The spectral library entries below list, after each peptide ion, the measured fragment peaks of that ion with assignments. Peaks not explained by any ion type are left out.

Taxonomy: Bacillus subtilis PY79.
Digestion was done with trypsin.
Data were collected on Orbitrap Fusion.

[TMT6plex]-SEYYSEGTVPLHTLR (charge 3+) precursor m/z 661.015
102.06	86	E immonium
110.07	318	H immonium
136.08	650	Y immonium
175.12	246	y1+
230.17	597	cleaved tag
446.25	237	b2+
526.31	262	y4+
581.32	81	a3+
609.31	433	b3+
639.40	101	y5+
719.42	83	y6-NH3+
736.45	999	y6+
744.38	116	a4+
772.37	365	b4+
835.52	77	y7+
841.39	184	b5-H2O+
988.45	143	b6+
993.59	104	y9+
1045.47	228	b7+
1128.51	213	b8-H2O+
1146.52	98	b8+
Estimated probability: 99%

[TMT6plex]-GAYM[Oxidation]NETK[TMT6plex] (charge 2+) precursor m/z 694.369
136.08	126	Y immonium
230.17	895	cleaved tag
259.20	81	a1+
287.19	238	b1+
330.23	281	a2+
358.23	456	b2+
376.28	420	y1+
460.30	118	y2-NH3+
477.32	350	y2+
493.30	999	a3+
521.29	369	b3+
604.33	179	b4-CH4SO+
606.37	121	y3+
703.39	53	y4-NH3+
718.38	177	b5-CH4SO+
720.41	293	y4+
803.45	396	y5-CH4SO+
847.42	358	b6-CH4SO+
911.41	48	b6+
948.47	152	b7-CH4SO+
1037.55	148	y7-CH4SO+
Estimated probability: 99%